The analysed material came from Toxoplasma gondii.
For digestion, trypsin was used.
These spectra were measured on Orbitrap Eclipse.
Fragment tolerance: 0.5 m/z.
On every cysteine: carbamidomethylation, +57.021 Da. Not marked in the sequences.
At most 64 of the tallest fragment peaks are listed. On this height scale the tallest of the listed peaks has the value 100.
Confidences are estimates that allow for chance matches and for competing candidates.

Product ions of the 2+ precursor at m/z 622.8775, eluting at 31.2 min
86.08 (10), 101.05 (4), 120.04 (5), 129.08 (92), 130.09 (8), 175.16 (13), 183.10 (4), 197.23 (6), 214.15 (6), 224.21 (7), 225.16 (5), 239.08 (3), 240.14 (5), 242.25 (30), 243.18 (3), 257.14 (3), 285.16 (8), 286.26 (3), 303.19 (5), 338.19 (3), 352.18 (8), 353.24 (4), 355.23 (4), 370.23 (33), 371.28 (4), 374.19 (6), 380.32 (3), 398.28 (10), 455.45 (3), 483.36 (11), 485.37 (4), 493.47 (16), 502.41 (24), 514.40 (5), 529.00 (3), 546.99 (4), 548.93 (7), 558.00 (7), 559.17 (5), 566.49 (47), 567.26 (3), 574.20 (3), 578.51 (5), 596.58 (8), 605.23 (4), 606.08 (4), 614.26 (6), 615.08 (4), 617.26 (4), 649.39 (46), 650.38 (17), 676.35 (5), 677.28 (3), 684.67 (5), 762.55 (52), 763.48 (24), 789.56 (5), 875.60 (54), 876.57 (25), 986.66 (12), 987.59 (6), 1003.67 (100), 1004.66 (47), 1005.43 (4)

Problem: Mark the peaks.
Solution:
175.16 y1+
303.19 y2+
374.19 y3+
649.39 y5+
762.55 y6+
875.60 y7+
1003.67 y8+
566.49 y9++
242.25 b2+
370.23 b3+
483.36 b4+
596.58 b5+
285.16 y2-H2O+
485.37 y4-NH3+
986.66 y8-NH3+
224.21 b2-H2O+
352.18 b3-H2O+
578.51 b5-H2O+
455.45 a4+
502.41 y4+ or y8++
371.28 b3+ 13C
650.38 y5+ 13C
763.48 y6+ 13C
876.57 y7+ 13C
987.59 y8-NH3+ 13C
1004.66 y8+ 13C

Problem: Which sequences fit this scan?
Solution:
1) IKQILFQAQR [99%]

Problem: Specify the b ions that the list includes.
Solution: b2, b3, b4 and b5.

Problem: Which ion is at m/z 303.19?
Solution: The signal at m/z 303.19 corresponds to y2+, namely the last 2 residues (QR), charge 1+.

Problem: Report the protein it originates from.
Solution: Uncharacterized protein (TGME49_258090, S8GBZ2), residues 942 to 951.